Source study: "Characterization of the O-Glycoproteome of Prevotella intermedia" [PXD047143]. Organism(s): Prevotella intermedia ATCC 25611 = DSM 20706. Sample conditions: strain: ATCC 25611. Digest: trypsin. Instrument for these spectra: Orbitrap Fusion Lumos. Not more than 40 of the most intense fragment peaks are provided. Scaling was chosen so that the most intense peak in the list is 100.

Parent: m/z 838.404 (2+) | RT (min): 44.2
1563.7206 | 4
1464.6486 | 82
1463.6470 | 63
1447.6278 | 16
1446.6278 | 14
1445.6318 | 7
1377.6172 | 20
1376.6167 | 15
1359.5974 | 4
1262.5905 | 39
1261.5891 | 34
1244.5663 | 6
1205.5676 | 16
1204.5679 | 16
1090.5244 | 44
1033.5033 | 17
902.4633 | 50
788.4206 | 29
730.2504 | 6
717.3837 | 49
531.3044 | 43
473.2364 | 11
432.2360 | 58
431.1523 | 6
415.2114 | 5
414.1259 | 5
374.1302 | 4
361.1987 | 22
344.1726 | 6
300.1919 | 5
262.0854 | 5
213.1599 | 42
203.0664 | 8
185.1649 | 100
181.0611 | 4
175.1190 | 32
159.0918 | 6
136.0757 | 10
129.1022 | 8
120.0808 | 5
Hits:
- IVSDGNGMNAWVAWR | 99%
Modified residues: none
Intensity explained: 92%
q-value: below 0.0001
Source protein: Lysozyme C (LYZ, P00698)
Location: 116-130
Organism: Gallus gallus
Measured neutral mass: 1674.793 Da
Fragment annotation:
mz,ion
185.1649,a2
1464.6486,y13 13C
1463.6470,y13
432.2360,y3
902.4633,y7
717.3837,y5
1090.5244,y9
531.3044,y4
213.1599,b2
1262.5905,y11 13C
1261.5891,y11
175.1190,y1
788.4206,y6
361.1987,y2
1377.6172,y12 13C
1033.5033,y8
1447.6278,y13-NH3 13C
1205.5676,y10 13C
1204.5679,y10
1376.6167,y12
1446.6278,y13-NH3
203.0664,SD internal
1445.6318,y13-H2O
159.0918,immonium W
1244.5663,b12
344.1726,y2-NH3
300.1919,b3
374.1302,SDGN internal
1359.5974,y12-NH3